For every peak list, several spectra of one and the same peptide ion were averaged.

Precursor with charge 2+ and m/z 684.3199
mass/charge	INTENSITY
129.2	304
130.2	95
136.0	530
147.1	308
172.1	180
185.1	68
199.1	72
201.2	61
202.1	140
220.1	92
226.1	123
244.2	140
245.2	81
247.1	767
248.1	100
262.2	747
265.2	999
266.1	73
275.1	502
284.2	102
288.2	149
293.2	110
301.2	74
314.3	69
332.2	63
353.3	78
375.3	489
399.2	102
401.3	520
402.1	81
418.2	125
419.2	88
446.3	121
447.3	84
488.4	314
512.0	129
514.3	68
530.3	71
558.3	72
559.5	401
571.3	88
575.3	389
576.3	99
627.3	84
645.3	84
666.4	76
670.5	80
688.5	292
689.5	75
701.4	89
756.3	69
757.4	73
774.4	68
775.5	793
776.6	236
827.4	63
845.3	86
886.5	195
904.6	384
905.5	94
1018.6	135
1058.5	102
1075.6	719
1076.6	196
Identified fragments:
147.1,y1 +K
262.2,y2 +D
375.3,y3 +I
488.4,y4 +L
559.5,y5 +A
688.5,y6 +E
775.5,y7 +S
904.6,y8 +E
1018.6,y9 +N
1075.6,y10 +G
293.2,b2 +EY
129.2,y1-H2O
244.2,y2-H2O
670.5,y6-H2O
757.4,y7-H2O
886.5,y8-H2O
1058.5,y10-NH3
275.1,b2-H2O
332.2,b3-H2O
446.3,b4-H2O
575.3,b5-H2O
265.2,a2
136.0,immonium Y
689.5,y6 isotope
776.6,y7 isotope
905.5,y8 isotope
1076.6,y10 isotope
Top hit: EYGNESEALIDK
Assignment confidence: confident
Chemical formula: C58H90N14O24
Theoretical neutral mass: 1366.6252 Da
Intensity explained: 66%

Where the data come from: Species: Zea mays. Precursors were fragmented using HCD. Low-resolution MS/MS; allow 0.5 m/z on fragment masses.